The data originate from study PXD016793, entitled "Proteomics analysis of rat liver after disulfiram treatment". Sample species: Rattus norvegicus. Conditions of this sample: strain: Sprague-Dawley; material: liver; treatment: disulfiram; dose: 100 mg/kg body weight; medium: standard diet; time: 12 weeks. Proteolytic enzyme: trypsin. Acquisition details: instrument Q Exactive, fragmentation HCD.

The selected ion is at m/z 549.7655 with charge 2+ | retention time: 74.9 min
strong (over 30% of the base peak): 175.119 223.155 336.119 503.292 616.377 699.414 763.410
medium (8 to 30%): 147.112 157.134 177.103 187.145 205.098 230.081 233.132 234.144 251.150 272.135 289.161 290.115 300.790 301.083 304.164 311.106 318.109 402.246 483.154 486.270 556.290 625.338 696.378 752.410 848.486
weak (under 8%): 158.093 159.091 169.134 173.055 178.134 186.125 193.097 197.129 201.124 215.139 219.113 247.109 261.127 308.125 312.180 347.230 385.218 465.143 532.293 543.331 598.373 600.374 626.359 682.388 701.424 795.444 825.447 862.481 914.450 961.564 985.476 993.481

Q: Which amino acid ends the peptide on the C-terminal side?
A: That is arginine (R).

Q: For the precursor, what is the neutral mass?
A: Result 1097.516 Da; calc: (m/z − 1.00728) × 2.

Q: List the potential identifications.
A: DGYM[+15.9949]LTLNR - almost certain

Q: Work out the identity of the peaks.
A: 175.119 is y1 +R, 289.161 is y2 +N, 402.246 is y3 +L, 503.292 is y4 +T, 616.377 is y5 +L, 763.410 is y6 +M[+15.9949], 173.055 is b2 +DG, 336.119 is b3 +Y, 483.154 is b4 +M[+15.9949], 158.093 is y1-NH3, 272.135 is y2-NH3, 385.218 is y3-NH3, 486.270 is y4-NH3, 699.414 is y6-CH4SO, 862.481 is y7-CH4SO, 318.109 is b3-H2O, 465.143 is b4-H2O, 308.125 is a3, 187.145 is int(LT-CO), 197.129 is int(LT-H2O), 215.139 is int(LT), 233.132 is int(M[+15.9949]L-CO), 261.127 is int(M[+15.9949]L), 311.106 is int(YM[+15.9949])
Likely interfering peptide: HLFTGPVLSK, charge 2, m/z 549.82; its peaks: 147.112 is y1, 234.144 is y2, 251.150 is b2, 347.230 is y3, 556.290 is b5, 600.374 is y6, 752.410 is b7, 848.486 is y8, 961.564 is y9